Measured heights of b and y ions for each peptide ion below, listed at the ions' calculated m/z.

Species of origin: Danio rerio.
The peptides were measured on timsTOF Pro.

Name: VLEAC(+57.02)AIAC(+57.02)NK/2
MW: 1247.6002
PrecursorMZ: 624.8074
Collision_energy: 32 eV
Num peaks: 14
213.16 61 b2
261.16 66 y2
342.20 84 b3
421.19 34 y3
492.22 89 y4
573.27 30 b5
605.31 61 y5
644.31 14 b6
676.34 41 y6
757.39 31 b7
836.38 69 y7
907.41 78 y8
1036.46 100 y9
1149.54 28 y10

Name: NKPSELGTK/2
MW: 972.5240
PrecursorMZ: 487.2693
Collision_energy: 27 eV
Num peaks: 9
243.15 53 b2
305.18 72 y3
418.27 40 y4
427.23 19 b4
547.31 32 y5
634.34 100 y6
669.36 11 b6
726.38 40 b7
731.39 98 y7

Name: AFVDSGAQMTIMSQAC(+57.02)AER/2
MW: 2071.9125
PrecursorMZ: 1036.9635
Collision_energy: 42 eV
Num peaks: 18
304.16 66 y2
375.20 12 y3
433.21 25 b4
520.24 29 b5
535.23 64 y4
577.26 34 b6
606.27 58 y5
648.30 53 b7
734.33 16 y6
776.36 63 b8
821.36 100 y7
907.40 34 b9
952.40 18 y8
1008.45 56 b10
1065.48 27 y9
1121.53 58 b11
1166.53 30 y10
1297.57 12 y11

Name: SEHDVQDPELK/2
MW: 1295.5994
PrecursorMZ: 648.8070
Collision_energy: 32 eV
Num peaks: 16
260.20 10 y2
354.14 21 b3
389.24 7 y3
469.17 48 b4
486.29 100 y4
568.24 36 b5
601.32 3 y5
696.29 13 b6
729.38 8 y6
811.32 24 b7
828.45 31 y7
908.37 4 b8
943.47 3 y8
1037.42 11 b9
1080.53 9 y9
1150.50 8 b10

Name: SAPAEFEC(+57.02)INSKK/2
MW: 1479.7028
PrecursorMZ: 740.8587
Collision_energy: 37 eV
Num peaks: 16
256.13 30 b3
275.21 39 y2
327.17 38 b4
362.24 100 y3
456.21 30 b5
476.28 30 y4
589.37 35 y5
603.28 35 b6
732.32 16 b7
749.40 36 y6
878.44 18 y7
892.35 20 b8
1025.51 8 y8
1154.55 8 y9
1225.59 17 y10
1322.64 8 y11

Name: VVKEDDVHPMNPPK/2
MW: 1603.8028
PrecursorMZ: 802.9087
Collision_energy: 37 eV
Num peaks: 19
244.17 10 y2
327.24 24 b3
341.22 100 y3
455.26 19 y4
456.28 16 b4
571.31 10 b5
586.30 8 y5
683.35 33 y6
686.34 21 b6
785.40 10 b7
820.41 38 y7
919.48 4 y8
922.46 18 b8
1019.52 10 b9
1149.54 8 y10
1150.56 26 b10
1264.60 14 b11
1361.65 15 b12
1406.67 20 y12

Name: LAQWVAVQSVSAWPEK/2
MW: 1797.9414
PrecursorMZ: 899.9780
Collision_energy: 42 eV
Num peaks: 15
313.19 34 b3
373.21 46 y3
499.27 46 b4
559.29 54 y4
598.33 66 b5
630.32 55 y5
669.37 41 b6
717.36 15 y6
768.44 100 b7
816.43 11 y7
896.50 34 b8
903.46 46 y8
1031.52 29 y9
1130.58 43 y10
1201.62 28 y11

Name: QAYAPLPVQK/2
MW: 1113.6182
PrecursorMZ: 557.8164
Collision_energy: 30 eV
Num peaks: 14
275.17 5 y2
363.17 21 b3
374.24 27 y3
434.20 26 b4
471.29 100 y4
531.26 5 b5
584.38 38 y5
644.34 5 b6
681.43 78 y6
741.39 23 b7
752.47 27 y7
840.46 8 b8
915.53 18 y8
986.57 6 y9